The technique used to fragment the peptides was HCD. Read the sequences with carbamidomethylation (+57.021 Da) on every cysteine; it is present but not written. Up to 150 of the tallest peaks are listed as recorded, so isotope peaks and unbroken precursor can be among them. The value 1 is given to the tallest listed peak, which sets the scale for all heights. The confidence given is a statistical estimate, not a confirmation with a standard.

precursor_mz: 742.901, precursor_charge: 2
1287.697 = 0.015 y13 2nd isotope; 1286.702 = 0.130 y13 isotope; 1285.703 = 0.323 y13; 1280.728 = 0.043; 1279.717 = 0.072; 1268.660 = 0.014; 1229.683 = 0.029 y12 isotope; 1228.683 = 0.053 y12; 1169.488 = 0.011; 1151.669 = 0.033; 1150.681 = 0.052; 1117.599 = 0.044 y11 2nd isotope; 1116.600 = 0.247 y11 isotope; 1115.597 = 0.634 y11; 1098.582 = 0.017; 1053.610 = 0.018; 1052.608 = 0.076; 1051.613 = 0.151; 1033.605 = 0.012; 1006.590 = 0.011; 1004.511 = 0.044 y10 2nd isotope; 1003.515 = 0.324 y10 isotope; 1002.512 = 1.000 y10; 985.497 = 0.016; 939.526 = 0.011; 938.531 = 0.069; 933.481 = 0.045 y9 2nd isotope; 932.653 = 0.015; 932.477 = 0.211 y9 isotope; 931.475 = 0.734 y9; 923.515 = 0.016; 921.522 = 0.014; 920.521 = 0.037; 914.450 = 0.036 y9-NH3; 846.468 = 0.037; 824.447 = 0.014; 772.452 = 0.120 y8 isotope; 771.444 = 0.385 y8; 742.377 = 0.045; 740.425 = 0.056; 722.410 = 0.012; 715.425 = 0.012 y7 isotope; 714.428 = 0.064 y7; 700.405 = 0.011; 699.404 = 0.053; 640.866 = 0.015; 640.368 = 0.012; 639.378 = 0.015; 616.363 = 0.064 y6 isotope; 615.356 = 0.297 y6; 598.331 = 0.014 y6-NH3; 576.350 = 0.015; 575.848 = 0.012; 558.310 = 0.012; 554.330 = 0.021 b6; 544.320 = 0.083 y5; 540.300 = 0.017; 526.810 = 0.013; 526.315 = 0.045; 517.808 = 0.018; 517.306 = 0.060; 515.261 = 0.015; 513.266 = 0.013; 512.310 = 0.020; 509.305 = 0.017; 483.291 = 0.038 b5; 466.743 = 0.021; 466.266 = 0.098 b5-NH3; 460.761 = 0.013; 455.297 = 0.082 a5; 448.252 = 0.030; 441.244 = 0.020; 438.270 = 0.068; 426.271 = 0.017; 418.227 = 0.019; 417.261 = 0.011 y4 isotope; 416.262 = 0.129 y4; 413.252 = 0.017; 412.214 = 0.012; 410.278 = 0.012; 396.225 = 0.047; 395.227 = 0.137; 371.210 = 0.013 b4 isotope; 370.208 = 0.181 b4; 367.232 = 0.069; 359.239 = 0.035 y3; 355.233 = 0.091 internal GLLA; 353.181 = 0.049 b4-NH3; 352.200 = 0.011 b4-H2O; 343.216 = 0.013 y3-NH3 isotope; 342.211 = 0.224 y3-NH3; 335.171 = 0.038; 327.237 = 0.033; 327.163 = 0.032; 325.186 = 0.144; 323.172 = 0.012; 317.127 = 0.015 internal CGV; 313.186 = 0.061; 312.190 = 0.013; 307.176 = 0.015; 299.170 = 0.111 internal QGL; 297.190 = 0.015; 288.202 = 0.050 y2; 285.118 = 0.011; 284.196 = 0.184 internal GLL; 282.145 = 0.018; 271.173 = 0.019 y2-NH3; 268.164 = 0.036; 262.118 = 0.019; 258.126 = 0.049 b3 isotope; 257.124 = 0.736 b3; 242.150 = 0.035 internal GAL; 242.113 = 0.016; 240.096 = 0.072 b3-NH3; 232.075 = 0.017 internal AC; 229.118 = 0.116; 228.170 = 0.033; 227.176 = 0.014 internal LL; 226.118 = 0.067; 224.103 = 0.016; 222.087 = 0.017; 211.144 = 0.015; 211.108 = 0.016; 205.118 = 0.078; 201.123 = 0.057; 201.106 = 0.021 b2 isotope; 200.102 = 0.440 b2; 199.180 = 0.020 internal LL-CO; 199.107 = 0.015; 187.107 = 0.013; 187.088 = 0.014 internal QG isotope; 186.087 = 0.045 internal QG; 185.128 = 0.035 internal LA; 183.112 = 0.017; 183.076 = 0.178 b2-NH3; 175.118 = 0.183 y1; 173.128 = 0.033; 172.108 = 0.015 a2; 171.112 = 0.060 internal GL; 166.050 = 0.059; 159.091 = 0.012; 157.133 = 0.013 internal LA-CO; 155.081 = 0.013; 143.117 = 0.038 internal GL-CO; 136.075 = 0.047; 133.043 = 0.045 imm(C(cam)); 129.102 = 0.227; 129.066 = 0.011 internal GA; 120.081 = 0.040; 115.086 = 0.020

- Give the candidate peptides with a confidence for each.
  1. AQGLLACGVAQGALR [99%]

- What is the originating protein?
  Peptidoglycan recognition protein 1 (PGLYRP1, O75594), residues 148 to 162.

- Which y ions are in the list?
  y1, y2, y3, y4, y5, y6, y7, y8, y9, y10, y11, y12 and y13.

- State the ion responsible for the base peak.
  The annotation at m/z 1002.512 is y10, which stands for the last 10 residues (ACGVAQGALR), charge 1+.

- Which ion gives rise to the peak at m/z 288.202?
  The peak at m/z 288.202 comes from y2, that is, the last 2 residues (LR), charge 1+.